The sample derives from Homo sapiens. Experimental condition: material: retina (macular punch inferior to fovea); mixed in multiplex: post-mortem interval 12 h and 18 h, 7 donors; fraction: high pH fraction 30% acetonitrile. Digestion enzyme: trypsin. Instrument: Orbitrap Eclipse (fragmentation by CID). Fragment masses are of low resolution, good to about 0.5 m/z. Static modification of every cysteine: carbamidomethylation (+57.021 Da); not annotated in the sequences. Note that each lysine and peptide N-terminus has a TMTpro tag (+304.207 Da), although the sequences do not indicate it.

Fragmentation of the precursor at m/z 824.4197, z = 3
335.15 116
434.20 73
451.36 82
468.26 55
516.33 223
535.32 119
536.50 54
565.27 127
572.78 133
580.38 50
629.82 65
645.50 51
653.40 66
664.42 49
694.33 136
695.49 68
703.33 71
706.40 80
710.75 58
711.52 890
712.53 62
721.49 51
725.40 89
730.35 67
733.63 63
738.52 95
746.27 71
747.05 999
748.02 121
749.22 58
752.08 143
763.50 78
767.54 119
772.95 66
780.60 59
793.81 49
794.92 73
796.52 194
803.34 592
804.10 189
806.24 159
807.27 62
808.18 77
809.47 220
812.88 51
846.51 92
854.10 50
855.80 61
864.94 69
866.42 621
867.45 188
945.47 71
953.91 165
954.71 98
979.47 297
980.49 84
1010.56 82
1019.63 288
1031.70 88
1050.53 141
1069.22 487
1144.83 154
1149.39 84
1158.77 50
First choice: MVPTINAINYALGN[Deamidated]EMVCR (95%)
Modified residues: deamidation on N14
Molecular formula: C100[13C]7H176N26[15N]2O32S3
Intensity explained: 65%
Bond coverage: 14 of 18
Source protein: RPE-retinal G protein-coupled receptor (RGR, P47804)
Residues whose order the peaks leave open: M1-V2, P3-I5, N6-A7
Fragment matches: 335.15 is y(2), 434.20 is y(3), 535.32 is b(2), 536.50 is b(2) iso1, 565.27 is y(4), 629.82 is b(9)++, 664.42 is y(11)++, 694.33 is y(5), 695.49 is y(5) iso1, 711.52 is b(10)++, 747.05 is b(11)++, 803.34 is b(12)++, 809.47 is y(6), 846.51 is b(5), 866.42 is y(7), 867.45 is y(7) iso1, 953.91 is b(15)++, 979.47 is y(8), 980.49 is y(8) iso1, 1019.63 is b(16)++, 1031.70 is b(7), 1050.53 is y(9), 1069.22 is b(17)++, 1144.83 is b(8), 1149.39 is b(18)++